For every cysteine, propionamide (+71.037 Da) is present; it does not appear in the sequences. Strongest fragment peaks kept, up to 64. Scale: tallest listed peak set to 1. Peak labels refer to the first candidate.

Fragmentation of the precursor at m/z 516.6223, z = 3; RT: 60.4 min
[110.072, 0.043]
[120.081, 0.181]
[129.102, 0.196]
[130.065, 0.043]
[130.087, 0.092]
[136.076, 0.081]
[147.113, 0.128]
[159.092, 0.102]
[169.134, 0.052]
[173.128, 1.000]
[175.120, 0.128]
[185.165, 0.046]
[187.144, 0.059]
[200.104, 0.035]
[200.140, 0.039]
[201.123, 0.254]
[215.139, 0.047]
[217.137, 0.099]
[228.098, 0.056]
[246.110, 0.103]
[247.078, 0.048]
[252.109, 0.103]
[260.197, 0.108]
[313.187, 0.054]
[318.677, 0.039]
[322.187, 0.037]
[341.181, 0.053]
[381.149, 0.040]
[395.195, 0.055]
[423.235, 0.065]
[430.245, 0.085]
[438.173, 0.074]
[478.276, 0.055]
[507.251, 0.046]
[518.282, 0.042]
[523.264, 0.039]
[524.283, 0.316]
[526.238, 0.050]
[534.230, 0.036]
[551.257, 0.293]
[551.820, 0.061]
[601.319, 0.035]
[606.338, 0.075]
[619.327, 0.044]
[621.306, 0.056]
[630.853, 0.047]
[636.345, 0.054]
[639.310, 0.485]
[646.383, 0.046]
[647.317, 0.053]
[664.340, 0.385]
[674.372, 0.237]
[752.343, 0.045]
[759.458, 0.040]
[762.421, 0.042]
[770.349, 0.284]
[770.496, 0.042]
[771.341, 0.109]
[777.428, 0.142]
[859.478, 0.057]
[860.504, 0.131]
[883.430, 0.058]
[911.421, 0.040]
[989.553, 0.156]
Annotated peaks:
147.113  y1 +K
260.197  y2 +L
518.282  y4 +EE
646.383  y5 +K
759.458  y6 +L
860.504  y7 +T
989.553  y8 +E
551.820  y9^2+ +I
630.853  y11^2+ +GT
674.372  y12^2+ +S
201.123  b2 +SL
129.102  y1-H2O
130.087  y1-NH3
173.128  a2
228.098  int SGT-H2O
246.110  int SGT
Putative peptide: SLSGTIETLKEELK - 99%
Modifications: none
Calculated mass: 1546.8454 Da
Mass error: -0.2 ppm
Share of listed intensity explained: 38%
From protein: Uveal autoantigen with coiled-coil domains and ankyrin repeats protein (UACA, Q8HYY4)
Location: 1108-1121
Measured neutral mass: 1546.845 Da
Order not shown by the fragments: S1-L2, G4-T5
Another precursor seems to contribute: NHEGLLLMDTTFR (3+), giving y1 175.120, b2 252.109, y2 322.187, b3 381.149, y3 423.235, b4 438.173, y4 524.283, b5 551.257, y5 639.310, b6 664.340, y6 770.349, b7 777.428, y7 883.430

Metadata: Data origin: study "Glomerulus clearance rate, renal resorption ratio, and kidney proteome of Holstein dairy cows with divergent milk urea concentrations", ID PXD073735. Sample species: Bos taurus. Protein cleavage by trypsin. Spectrometer: Q Exactive HF.